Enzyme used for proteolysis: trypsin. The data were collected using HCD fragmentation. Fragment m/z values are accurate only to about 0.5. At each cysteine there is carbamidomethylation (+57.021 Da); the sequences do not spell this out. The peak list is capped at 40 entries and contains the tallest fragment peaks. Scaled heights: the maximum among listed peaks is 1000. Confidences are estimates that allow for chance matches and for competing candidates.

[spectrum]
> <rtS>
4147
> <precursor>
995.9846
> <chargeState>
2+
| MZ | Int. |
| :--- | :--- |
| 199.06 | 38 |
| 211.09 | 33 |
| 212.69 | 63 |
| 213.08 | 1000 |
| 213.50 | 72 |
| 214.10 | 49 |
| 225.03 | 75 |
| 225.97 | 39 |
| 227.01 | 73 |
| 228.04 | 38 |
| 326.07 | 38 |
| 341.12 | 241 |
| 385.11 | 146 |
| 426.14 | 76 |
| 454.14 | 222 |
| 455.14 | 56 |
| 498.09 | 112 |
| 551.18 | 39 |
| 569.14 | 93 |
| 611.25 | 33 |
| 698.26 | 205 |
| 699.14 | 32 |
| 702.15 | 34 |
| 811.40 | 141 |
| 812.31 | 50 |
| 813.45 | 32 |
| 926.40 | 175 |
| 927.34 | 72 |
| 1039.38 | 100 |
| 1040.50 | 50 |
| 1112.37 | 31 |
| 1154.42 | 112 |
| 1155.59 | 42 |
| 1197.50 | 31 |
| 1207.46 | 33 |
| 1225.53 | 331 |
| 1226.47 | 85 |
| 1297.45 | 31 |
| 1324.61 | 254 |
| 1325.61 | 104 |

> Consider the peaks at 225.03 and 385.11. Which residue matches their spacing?
The spacing of 160.08 matches cysteine (C) with carbamidomethylation, whose residue mass is 160.03.

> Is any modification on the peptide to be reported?
No modification to report.

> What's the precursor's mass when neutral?
Take the m/z, subtract 1.00728, multiply what remains by 2, and you get 1989.955 Da.

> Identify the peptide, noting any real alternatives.
SHCIAEVDKDAVPENLPP (confidence 99%)

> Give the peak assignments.
mz,ion
213.08,y2
225.03,b2
326.07,y3
385.11,b3
498.09,b4
569.14,y5 or b5
698.26,b6
699.14,b6 iso1
1325.61,b12

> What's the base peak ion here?
m/z 213.08 is assigned as y2, that is, the last 2 residues (PP), charge 1+.

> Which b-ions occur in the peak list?
b2, b3, b4, b6 and b12.

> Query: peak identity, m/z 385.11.
m/z 385.11, ion b3, the first 3 residues (SHC), charge 1+.

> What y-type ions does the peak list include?
y2 and y3.